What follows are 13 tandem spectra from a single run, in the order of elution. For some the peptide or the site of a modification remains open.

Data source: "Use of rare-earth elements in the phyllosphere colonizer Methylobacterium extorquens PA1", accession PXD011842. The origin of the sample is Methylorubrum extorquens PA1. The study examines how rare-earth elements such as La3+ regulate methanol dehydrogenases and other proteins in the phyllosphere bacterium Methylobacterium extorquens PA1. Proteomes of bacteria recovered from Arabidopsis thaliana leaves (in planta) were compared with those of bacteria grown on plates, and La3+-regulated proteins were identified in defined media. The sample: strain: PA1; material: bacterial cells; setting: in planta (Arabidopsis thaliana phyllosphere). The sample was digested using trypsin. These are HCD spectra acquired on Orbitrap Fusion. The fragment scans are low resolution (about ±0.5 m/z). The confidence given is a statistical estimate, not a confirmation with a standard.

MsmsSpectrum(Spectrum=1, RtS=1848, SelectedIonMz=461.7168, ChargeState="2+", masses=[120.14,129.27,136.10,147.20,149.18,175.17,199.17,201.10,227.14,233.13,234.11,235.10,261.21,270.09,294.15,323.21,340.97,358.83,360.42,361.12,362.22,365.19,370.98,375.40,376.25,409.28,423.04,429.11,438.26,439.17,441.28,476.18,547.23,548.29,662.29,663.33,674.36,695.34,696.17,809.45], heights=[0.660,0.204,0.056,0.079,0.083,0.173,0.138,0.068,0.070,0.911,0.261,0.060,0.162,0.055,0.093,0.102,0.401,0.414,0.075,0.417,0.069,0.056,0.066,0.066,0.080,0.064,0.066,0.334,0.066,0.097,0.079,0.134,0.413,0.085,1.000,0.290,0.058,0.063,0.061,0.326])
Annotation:
- 175.17: y1 +R
- 361.12: y3 +GE
- 476.18: y4 +D
- 547.23: y5 +A
- 662.29: y6 +D
- 809.45: y7 +F
- 261.21: b2 +LF
- 376.25: b3 +D
- 233.13: a2
- 120.14: F immonium
- 362.22: y3 isotope
- 548.29: y5 isotope
- 663.33: y6 isotope
Proposed sequence: LFDADGER (very high)
Precursor error: -0.2 ppm
Explained intensity: 59%
Bond coverage: 6 of 7
Precursor neutral mass: 921.419 Da
Order not fixed by the main ion series: G6-E7

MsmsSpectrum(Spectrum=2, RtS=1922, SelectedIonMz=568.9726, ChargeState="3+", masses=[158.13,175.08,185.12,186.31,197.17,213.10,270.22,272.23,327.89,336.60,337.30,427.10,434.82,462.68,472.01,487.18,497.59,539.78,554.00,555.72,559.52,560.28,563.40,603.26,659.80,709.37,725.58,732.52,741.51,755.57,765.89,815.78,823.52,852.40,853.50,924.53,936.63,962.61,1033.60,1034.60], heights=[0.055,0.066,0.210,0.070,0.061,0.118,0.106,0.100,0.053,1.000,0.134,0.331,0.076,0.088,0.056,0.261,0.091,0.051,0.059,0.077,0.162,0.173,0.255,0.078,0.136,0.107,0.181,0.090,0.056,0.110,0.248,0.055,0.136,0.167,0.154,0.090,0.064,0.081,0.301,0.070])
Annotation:
- 175.08: y1 +R
- 272.23: y4 2+ +RVL
- 336.60: y5 2+ +E
- 487.18: y8 2+ +GED
- 725.58: y12 2+
- 185.12: b3 2+ +RVI
- 603.26: b5 +YA
- 732.52: b6 +E
- 1033.60: b9 +GED
- 709.37: b12 2+ +ERV
- 158.13: y1-NH3
- 270.22: y2-H2O
- 659.80: b11 2+ or y11-H2O 2+
- 765.89: b13 2+ or y13-H2O 2+
- 1034.60: b9 isotope
Proposed sequence: RVIYAEGEDERVLR (very high)
Precursor error: +0.3 ppm
Explained intensity: 52%
Bond coverage: 8 of 13
Precursor neutral mass: 1703.896 Da
Order not fixed by the main ion series: R1-V2, Y4-A5, G7-D9, R11-V12

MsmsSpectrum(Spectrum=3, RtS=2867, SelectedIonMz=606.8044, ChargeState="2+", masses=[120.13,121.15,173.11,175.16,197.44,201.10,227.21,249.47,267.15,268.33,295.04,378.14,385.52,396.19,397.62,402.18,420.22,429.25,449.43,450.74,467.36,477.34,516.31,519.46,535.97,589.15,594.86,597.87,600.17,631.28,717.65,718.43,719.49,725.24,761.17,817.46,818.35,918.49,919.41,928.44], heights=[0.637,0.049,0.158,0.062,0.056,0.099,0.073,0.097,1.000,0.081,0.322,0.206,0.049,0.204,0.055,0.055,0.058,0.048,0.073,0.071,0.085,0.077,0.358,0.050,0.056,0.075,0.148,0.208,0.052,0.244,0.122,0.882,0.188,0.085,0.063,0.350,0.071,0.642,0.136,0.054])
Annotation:
- 175.16: y1 +R
- 516.31: y5
- 631.28: y6 +D
- 718.43: y7 +S
- 817.46: y8 +V
- 918.49: y9 +T
- 295.04: b2 +FF
- 396.19: b3 +T
- 450.74: y9-H2O 2+
- 378.14: b3-H2O
- 477.34: b4-H2O
- 267.15: a2
- 467.36: a4
- 597.87: precursor-H2O 2+
- 719.49: y7 isotope
- 818.35: y8 isotope
- 919.41: y9 isotope
Proposed sequence: FFTVSDAQAAR (very high)
Precursor error: +0.6 ppm
Explained intensity: 69%
Bond coverage: 6 of 10
Precursor neutral mass: 1211.594 Da
Order not fixed by the main ion series: A7-A10

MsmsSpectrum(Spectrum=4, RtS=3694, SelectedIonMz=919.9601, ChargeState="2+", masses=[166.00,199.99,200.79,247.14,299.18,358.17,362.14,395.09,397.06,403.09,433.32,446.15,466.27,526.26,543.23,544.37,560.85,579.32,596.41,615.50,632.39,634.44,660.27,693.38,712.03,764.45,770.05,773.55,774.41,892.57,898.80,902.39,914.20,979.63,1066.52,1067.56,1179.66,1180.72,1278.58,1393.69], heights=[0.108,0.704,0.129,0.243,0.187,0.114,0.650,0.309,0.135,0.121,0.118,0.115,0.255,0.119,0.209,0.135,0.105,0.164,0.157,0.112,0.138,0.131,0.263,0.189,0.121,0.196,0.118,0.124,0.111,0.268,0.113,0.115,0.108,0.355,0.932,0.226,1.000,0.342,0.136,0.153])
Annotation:
- 395.09: y3 +GYR
- 466.27: y4 +A
- 579.32: y5 +L
- 693.38: y6 +N
- 764.45: y7 +A
- 892.57: y8 +Q
- 979.63: y9 +S
- 1066.52: y10 +S
- 1179.66: y11 +L
- 1278.58: y12 +V
- 1393.69: y13 +D
- 199.99: b2 +AQ
- 299.18: b3 +V
- 446.15: b4 +M[Oxidation]
- 660.27: b6 +DV
- 773.55: b7 +L
- 543.23: b5-H2O
- 632.39: a6
- 1067.56: y10 isotope
- 1180.72: y11 isotope
Proposed sequence: AQVM[Oxidation]DVLSSQANLAGYR (very high)
Precursor error: +3.5 ppm
Explained intensity: 67%
Bond coverage: 13 of 16
Precursor neutral mass: 1837.906 Da
Order not fixed by the main ion series: A1-Q2, G15-R17

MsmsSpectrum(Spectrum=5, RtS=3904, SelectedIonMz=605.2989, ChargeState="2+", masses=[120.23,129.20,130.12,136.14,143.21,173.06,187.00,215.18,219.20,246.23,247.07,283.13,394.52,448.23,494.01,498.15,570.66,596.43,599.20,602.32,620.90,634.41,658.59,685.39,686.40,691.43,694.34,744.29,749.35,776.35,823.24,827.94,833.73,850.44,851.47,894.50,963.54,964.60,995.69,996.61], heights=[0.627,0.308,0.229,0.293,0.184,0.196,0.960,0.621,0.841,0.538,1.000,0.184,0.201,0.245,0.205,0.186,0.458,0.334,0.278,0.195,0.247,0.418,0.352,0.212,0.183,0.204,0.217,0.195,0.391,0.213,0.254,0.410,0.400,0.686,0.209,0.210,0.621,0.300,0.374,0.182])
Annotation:
- 246.23: y2 +AR
- 448.23: y4 +SD
- 634.41: y5 +W
- 749.35: y6 +D
- 850.44: y7 +T
- 963.54: y8 +I
- 247.07: b2 +VF
- 219.20: a2
- 596.43: precursor-H2O 2+
- 120.23: F immonium
- 851.47: y7 isotope
Proposed sequence: VFITDWSDAR (very high)
Precursor error: +0.5 ppm
Explained intensity: 41%
Bond coverage: 6 of 9
Precursor neutral mass: 1208.583 Da
Order not fixed by the main ion series: V1-F2, S7-D8, A9-R10

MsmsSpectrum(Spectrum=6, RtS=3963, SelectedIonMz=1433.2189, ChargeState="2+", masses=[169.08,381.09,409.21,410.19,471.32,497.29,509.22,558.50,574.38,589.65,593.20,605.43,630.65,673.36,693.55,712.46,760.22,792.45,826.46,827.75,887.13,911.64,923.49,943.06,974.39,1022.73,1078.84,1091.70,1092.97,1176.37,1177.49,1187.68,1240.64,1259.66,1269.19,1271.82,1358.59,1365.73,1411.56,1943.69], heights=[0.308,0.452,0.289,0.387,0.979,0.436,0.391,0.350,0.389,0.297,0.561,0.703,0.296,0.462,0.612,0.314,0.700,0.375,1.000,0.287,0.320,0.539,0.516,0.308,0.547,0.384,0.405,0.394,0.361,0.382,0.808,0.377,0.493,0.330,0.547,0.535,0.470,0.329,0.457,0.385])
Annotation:
- 826.46: y8
- 1176.37: y24 2+
- 923.49: b10
- 1091.70: b12 +PA
- 410.19: b5-H2O
- 497.29: b6-H2O
Proposed sequence: ATGTPSPVPDPALAPEPGTPADPTASPPTR (low)
Precursor neutral mass: 2864.423 Da

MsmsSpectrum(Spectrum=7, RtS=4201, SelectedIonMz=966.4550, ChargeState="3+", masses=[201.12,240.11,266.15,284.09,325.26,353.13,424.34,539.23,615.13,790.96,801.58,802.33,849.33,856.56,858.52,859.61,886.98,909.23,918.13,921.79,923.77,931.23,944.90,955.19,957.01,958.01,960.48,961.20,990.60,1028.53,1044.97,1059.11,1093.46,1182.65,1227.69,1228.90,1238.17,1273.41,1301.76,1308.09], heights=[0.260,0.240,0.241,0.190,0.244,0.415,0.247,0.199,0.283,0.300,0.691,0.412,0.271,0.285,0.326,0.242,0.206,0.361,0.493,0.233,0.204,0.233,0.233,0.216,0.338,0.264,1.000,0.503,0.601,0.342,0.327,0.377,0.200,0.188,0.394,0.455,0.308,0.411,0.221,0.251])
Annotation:
- 284.09: y2 +HK
- 1028.53: y8
- 1301.76: y11 +DSA
- 858.52: y15 2+
- 909.23: y16 2+ +T
- 990.60: y17 2+ +Y
- 1059.11: y18 2+ +H
- 1273.41: y22 2+
- 886.98: y23 3+ +L
- 240.11: b2 +[Gln->pyro-Glu]-QQ
- 353.13: b3 +L
- 424.34: b4 +A
- 539.23: b5 +D
- 1182.65: b10
- 856.56: b15 2+
- 1308.09: b23 2+
- 266.15: y2-H2O
- 325.26: a3
- 849.33: y22 3+ or y15-H2O 2+
- 918.13: b24 3+ or b8
- 960.48: precursor-H2O 3+
Proposed sequence: [Gln->pyro-Glu]-QQLADELHYTGDKNDSASMNIWLHK (very high)
Precursor error: -0.6 ppm
Explained intensity: 54%
Bond coverage: 12 of 24
Precursor neutral mass: 2896.343 Da
Order not fixed by the main ion series: Q1-Q2, E6-L7, G11-N14, S16-A17, S18-L23, H24-K25

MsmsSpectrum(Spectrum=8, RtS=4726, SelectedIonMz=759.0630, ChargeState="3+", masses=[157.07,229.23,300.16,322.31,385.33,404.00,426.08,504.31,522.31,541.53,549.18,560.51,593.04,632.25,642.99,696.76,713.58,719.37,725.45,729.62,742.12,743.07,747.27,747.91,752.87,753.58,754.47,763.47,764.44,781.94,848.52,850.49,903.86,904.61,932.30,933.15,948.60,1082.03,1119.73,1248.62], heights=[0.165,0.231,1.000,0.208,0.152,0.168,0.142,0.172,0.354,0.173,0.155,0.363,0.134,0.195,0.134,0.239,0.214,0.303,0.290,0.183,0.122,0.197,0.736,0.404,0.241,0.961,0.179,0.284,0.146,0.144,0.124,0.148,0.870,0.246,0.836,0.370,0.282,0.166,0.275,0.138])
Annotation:
- 322.31: y2 +FR
- 522.31: y4 +AE
- 763.47: y7 +GLA
- 850.49: y8 +S
- 426.08: y8 2+
- 1119.73: y11 +PTA
- 560.51: y11 2+
- 903.86: y18 2+
- 932.30: y19 2+ +G
- 1082.03: y22 2+ +DAL
- 229.23: b2 +LD
- 300.16: b3 +A
- 713.58: b15 2+
- 504.31: y4-H2O
- 747.91: b16-H2O 2+
- 385.33: a4
- 764.44: y7 isotope
Proposed sequence: LDALGPFADKGAPTASGLAAEFR (very high)
Precursor error: +1.2 ppm
Explained intensity: 50%
Bond coverage: 10 of 22
Precursor neutral mass: 2274.167 Da
Order not fixed by the main ion series: P6-A12, P13-A15, G17-A19, A20-E21, F22-R23

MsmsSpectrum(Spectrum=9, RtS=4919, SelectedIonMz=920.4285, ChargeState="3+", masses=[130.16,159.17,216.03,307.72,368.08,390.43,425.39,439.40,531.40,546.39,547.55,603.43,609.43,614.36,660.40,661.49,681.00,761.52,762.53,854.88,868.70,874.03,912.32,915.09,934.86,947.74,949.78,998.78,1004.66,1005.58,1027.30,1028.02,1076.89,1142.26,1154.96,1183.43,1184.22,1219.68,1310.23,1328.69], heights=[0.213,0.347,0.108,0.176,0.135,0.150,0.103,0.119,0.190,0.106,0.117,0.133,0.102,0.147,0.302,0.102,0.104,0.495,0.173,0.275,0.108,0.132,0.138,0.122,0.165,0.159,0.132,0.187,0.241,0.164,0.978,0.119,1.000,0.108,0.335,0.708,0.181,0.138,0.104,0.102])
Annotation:
- 390.43: y4
- 546.39: y6 +GV
- 603.43: y7 +G
- 660.40: y8 +G
- 761.52: y9 +T
- 1004.66: y11 +GW
- 1219.68: y13 +NT
- 1328.69: b11
- 159.17: W immonium
- 661.49: y8 isotope
- 762.53: y9 isotope
- 1005.58: y11 isotope
Proposed sequence: ELMAEHGVDC[Carbamidomethyl]WLVNTGWTGGGVGTGR (high)
Precursor error: +1.6 ppm
Explained intensity: 27%
Bond coverage: 8 of 25
Source protein: Phosphoenolpyruvate carboxykinase (ATP) (pckA, A9W382)
Precursor neutral mass: 2758.264 Da
Order not fixed by the main ion series: E1-W11, L12-V13, N14-T15, G16-W17, G21-V22, G23-R26

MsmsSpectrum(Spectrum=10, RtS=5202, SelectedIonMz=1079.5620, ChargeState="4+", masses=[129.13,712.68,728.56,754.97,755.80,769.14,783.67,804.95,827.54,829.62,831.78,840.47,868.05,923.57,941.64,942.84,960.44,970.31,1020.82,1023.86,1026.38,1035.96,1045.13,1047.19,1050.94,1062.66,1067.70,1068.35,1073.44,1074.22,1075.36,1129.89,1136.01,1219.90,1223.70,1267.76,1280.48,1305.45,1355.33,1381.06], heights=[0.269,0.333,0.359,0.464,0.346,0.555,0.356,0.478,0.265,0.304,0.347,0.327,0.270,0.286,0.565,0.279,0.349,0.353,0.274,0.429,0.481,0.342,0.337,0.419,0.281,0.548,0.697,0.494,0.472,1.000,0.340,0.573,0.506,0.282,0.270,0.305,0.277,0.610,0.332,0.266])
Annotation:
- 728.56: y7
- 1023.86: y19 2+
- 1223.70: y23 2+
- 1305.45: y24 2+ +Y
- 840.47: b7
- 941.64: b8 +T
- 1267.76: b11 +PND
- 754.97: b13 2+ +KL
- 804.95: b14 2+ +V
- 1020.82: b18 2+
- 1136.01: b20 2+ +DD
- 1219.90: b22 2+ +PA
- 129.13: y1-H2O
- 923.57: b8-H2O
- 1381.06: b26-H2O 2+
Proposed sequence: STVWRPLTPNDKLVVYGIDDPAVAGIAC[Carbamidomethyl]WYTQPEKGGIK (high)
Precursor error: +1.0 ppm
Explained intensity: 35%
Bond coverage: 11 of 38
Precursor neutral mass: 4314.219 Da
Order not fixed by the main ion series: S1-L7, P9-D11, K12-L13, G17-I18, P21-A22, V23-Q32, P33-K39

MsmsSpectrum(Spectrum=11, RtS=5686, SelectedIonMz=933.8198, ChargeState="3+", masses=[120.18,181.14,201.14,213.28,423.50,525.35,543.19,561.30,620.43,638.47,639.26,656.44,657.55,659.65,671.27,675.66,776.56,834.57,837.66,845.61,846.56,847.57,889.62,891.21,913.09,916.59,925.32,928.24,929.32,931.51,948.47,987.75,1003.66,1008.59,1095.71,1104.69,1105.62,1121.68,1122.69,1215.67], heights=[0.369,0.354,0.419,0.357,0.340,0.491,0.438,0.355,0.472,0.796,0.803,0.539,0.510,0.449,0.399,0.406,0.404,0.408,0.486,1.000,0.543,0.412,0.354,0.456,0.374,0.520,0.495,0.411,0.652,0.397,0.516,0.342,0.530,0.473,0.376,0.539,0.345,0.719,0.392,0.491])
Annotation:
- 834.57: y8
- 948.47: y9 +N
- 1095.71: y10 +F
- 201.14: b2 +TV
- 656.44: b7
- 1008.59: b11
- 525.35: b6-H2O
- 120.18: F immonium
Proposed sequence: TVIATGLPASPGAAVGEIVFNSEEAEAAK (high)
Precursor error: +1.3 ppm
Explained intensity: 19%
Bond coverage: 6 of 28
Precursor neutral mass: 2798.438 Da
Order not fixed by the main ion series: T1-V2, I3-L7, P8-P11, G12-V19, S22-K29

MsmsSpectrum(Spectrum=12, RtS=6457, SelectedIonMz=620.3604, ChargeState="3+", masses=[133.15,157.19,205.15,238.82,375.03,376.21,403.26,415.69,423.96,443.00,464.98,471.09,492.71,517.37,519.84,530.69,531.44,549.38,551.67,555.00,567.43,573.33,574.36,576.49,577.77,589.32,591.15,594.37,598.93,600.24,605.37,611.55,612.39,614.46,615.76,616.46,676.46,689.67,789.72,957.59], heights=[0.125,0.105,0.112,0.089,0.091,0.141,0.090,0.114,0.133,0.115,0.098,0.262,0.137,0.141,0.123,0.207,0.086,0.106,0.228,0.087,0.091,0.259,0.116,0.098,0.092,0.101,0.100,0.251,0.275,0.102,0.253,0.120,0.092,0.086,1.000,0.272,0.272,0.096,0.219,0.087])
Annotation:
- 605.37: y6
- 676.46: y7 +A
- 589.32: b5
- 957.59: b9
- 376.21: y4 or b3
- 614.46: precursor-H2O 3+
Proposed sequence: IFDVNVLGVLLATQAASK (high)
Precursor error: +1.6 ppm
Explained intensity: 14%
Bond coverage: 4 of 17
Precursor neutral mass: 1858.059 Da
Order not fixed by the main ion series: I1-N5, V6-V9, T13-K18

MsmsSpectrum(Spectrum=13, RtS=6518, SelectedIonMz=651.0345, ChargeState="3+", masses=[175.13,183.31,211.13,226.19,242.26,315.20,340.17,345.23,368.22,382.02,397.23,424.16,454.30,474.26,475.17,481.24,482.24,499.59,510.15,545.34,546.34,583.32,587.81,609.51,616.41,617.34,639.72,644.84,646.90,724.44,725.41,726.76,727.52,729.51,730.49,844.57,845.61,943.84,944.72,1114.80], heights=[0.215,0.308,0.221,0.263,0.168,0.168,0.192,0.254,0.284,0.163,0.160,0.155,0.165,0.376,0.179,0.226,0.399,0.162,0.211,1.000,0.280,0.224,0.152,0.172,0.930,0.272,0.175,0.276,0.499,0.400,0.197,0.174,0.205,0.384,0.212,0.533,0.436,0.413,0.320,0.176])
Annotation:
- 175.13: y1 +R
- 345.23: y3 +VA
- 474.26: y4 +E
- 545.34: y5 +A
- 616.41: y6 +A
- 729.51: y7 +L
- 844.57: y8 +D
- 726.76: y14 2+
- 315.20: b4
- 226.19: b3-H2O
- 368.22: b5-H2O
- 481.24: b6-H2O
- 546.34: y5 isotope
- 617.34: y6 isotope
- 730.49: y7 isotope
Proposed sequence: GSVAALPLEGIVDLAAEVAR (very high)
Precursor error: +1.6 ppm
Explained intensity: 48%
Bond coverage: 9 of 19
Source protein: Valine--tRNA ligase (valS, A0AAX3WGP4)
Precursor neutral mass: 1950.082 Da
Order not fixed by the main ion series: G1-A4, A5-L6, P7-V12, V18-A19